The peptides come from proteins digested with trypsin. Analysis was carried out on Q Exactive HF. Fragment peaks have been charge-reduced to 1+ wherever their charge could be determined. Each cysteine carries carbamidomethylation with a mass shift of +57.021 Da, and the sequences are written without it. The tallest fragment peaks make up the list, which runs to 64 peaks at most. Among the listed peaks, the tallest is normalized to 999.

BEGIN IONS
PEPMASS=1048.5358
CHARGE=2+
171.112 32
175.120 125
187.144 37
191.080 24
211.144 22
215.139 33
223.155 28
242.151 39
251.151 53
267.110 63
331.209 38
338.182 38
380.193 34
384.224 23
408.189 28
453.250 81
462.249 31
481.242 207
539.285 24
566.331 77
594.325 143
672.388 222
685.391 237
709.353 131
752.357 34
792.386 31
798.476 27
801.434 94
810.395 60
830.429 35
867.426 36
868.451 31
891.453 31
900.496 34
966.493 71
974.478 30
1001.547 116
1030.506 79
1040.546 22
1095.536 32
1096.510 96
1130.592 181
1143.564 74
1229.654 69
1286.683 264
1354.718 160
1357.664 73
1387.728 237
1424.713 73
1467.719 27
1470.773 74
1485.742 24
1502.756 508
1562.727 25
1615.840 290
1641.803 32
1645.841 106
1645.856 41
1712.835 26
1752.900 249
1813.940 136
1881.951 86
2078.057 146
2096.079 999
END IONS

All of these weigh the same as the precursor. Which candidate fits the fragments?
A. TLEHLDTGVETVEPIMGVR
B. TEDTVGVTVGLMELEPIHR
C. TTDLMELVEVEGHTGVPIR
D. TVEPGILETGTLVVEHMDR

The answer is A, TLEHLDTGVETVEPIMGVR. Matched b and y ion counts: 23 for A, 1 for B, 1 for C and 1 for D.

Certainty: 99%
Explained peaks:
- 175.120: y1
- 331.209: y3
- 462.249: y4
- 672.388: y6
- 801.434: y7
- 900.496: y8
- 1001.547: y9
- 1130.592: y10
- 1229.654: y11
- 1286.683: y12
- 1387.728: y13
- 1502.756: y14
- 1615.840: y15
- 1752.900: y16
- 1881.951: y17
- 215.139: b2
- 481.242: b4
- 594.325: b5
- 709.353: b6
- 810.395: b7
- 867.426: b8
- 966.493: b9
- 1095.536: b10
- 1485.742: y14-NH3
- 792.386: b7-H2O
- 187.144: a2
- 453.250: a4
- 566.331: a5
- 2096.079: precursor
- 211.144: int PI
- 223.155: int HL-CO
- 251.151: int HL
- 267.110: int EH
- 380.193: int LEH